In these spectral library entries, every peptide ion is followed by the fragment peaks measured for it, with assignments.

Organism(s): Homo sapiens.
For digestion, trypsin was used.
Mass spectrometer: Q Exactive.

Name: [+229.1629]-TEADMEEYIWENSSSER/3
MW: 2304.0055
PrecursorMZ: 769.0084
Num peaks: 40
120.0804 317
136.0753 883 imm Y
141.1015 191
158.0918 105 y(1)-NH3
159.0910 428 imm W
169.0969 230
170.0594 104
175.1183 461 y(1)
198.0752 139
210.0249 88
211.0084 105
213.0862 98
230.0650 191
230.1693 469 whole tag
241.0806 94 int. EE-H2O
244.0922 92 int. EN
259.0913 113 int. EE
313.1008 249
324.0995 87
376.2745 520
460.2588 121 b(2)
463.3069 271
489.3574 381
496.2629 165
531.2964 116 b(3)
588.4266 129
610.3708 158
646.3217 999 b(4)
679.2966 275 y(6)
777.3611 360 b(5)
808.3387 300 y(7)
878.4106 133 a(6)
906.4053 613 b(6)
976.4070 107 y(8)-H2O
994.4182 487 y(8)
1007.4531 144 a(7)
1035.4448 841 b(7)
1107.5006 97 y(9)
1170.5131 110 a(8)
1198.5054 118 b(8)
Confidence: almost certain

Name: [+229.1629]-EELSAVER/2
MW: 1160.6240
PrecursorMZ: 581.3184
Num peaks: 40
110.0710 104
112.0866 80 imm R-NH3
116.0703 90
133.0426 143
158.0920 150 y(1)-NH3
173.1490 96
175.1185 557 y(1)
186.1523 86
224.1021 66
230.1695 999 whole tag
287.1339 87 y(2)-NH3
288.2019 70
315.2582 102
331.2170 106 a(1)
343.2531 137
345.1959 77
359.2114 104 b(1)
376.2747 331
393.2323 80
416.2329 86
434.2435 104
487.3061 113
488.2537 142 b(2)
505.3168 206
586.3748 72
601.3372 90 b(3)
618.4014 65
670.3584 88 b(4)-H2O
674.3812 67 y(6)
688.3692 198 b(4)
715.4162 141
731.4117 62 a(5)
741.3925 67 b(5)-H2O
759.4050 231 b(5)
803.4262 64 y(7)
932.4659 62
989.4915 72
1005.5024 137
1006.5166 138
1007.5089 239
Confidence: almost certain

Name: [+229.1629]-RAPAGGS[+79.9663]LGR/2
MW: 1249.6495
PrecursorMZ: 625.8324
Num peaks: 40
112.0866 64 imm R-NH3
115.0863 38
158.0920 55 y(1)-NH3
172.1076 36
173.1491 43
175.1185 155 y(1)
230.1696 105 whole tag
232.1400 39 y(2)
344.2484 197
345.2232 47 y(3)
369.2437 74
386.2702 122 b(1)
404.7337 35 b(7)-H3PO4(2+)
438.7651 67
440.2805 68 b(2)-NH3
447.2787 141
457.3064 36 b(2)
490.7712 36
498.7924 77
546.8268 113
553.3246 45
555.8319 96
559.3241 38
561.8350 44
567.8384 62
568.3289 595
576.8423 999 precursor-H3PO4(2+)
585.8476 163
608.3698 46 b(4)-NH3
665.3920 46 b(5)-NH3
696.3767 161 y(8)-H3PO4
722.4124 34 b(6)-NH3
767.4133 193 y(9)-H3PO4
808.4614 51 b(7)-H3PO4
893.5492 43
978.5560 43
980.5365 75
995.5970 37
996.5779 61
1013.6036 47
Confidence: almost certain

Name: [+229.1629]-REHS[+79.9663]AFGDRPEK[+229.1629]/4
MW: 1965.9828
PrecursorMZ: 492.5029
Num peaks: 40
110.0711 825 imm H
112.0866 230 imm R-NH3
120.0806 343 imm F
173.1492 157
175.1184 231
193.6388 206 b(1)(2+)
230.1697 999 whole tag
244.1627 473
245.1806 423
248.1802 980
304.1784 352
312.6919 256
352.6867 169
356.2119 225
361.2000 271 b(4)-H3PO4(2+)
372.2434 175
372.7451 219
374.2071 455
376.2748 480 y(1)
379.7388 285 y(4)(2+)
382.7210 171
388.2049 163
426.9293 378
432.9328 625
463.7516 268
464.0018 238
468.0078 451 precursor-H3PO4(4+)
468.2575 368 precursor-H3PO4(4+) M+1
472.5102 214
474.3147 328
498.2871 267 b(2)-NH3
504.5888 213
505.3168 295 y(2)
539.2971 243 y(7)(2+)
556.2764 450 b(8)-H3PO4(2+)
571.6334 186
571.9684 249
574.8151 202 y(8)(2+)
602.3704 655 y(3)
609.3257 372 y(9)-H3PO4(2+)
Confidence: almost certain